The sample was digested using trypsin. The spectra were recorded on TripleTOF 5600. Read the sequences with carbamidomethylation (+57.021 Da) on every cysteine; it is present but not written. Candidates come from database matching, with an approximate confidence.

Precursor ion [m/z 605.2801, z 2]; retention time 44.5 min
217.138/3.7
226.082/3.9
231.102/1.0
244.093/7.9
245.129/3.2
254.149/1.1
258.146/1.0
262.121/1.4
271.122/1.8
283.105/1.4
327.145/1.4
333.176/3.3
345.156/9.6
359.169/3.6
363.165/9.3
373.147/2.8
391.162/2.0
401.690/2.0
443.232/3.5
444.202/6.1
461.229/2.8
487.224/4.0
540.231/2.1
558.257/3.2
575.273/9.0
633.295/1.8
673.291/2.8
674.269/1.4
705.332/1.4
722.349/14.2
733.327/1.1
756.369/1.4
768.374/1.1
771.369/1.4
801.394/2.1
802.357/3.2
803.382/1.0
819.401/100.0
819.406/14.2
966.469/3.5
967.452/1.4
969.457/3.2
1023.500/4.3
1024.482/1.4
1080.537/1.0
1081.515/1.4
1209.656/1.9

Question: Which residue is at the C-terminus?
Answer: Lysine (K).

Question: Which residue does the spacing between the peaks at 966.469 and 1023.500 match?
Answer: The interval measures 57.031 and matches glycine (G), residue mass 57.021.

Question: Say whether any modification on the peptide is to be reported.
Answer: No modifications to list.

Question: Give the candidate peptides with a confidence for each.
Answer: EGGFPFNQGEK (confident, 99%)

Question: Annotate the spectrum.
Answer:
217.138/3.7 [none]
226.082/3.9 [b3-H2O]
231.102/1.0 [none]
244.093/7.9 [b3]
245.129/3.2 [int FP]
254.149/1.1 [none]
258.146/1.0 [y2-H2O]
262.121/1.4 [int FN]
271.122/1.8 [none]
283.105/1.4 [none]
327.145/1.4 [none]
333.176/3.3 [y3]
345.156/9.6 [none]
359.169/3.6 [none]
363.165/9.3 [a4]
373.147/2.8 [b4-H2O]
391.162/2.0 [b4]
401.690/2.0 [y7-NH3++]
443.232/3.5 [none]
444.202/6.1 [none]
461.229/2.8 [none]
487.224/4.0 [none]
540.231/2.1 [none]
558.257/3.2 [y5-NH3]
575.273/9.0 [none]
633.295/1.8 [none]
673.291/2.8 [int PFNQGE]
674.269/1.4 [none]
705.332/1.4 [none]
722.349/14.2 [y6]
733.327/1.1 [none]
756.369/1.4 [none]
768.374/1.1 [none]
771.369/1.4 [none]
801.394/2.1 [y7-H2O]
802.357/3.2 [none]
803.382/1.0 [none]
819.401/100.0 [y7]
819.406/14.2 [none]
966.469/3.5 [y8]
967.452/1.4 [none]
969.457/3.2 [none]
1023.500/4.3 [y9]
1024.482/1.4 [none]
1080.537/1.0 [none]
1081.515/1.4 [none]
1209.656/1.9 [none]

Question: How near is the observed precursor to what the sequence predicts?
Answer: theoretical_mz=605.2804; error=-0.5 ppm.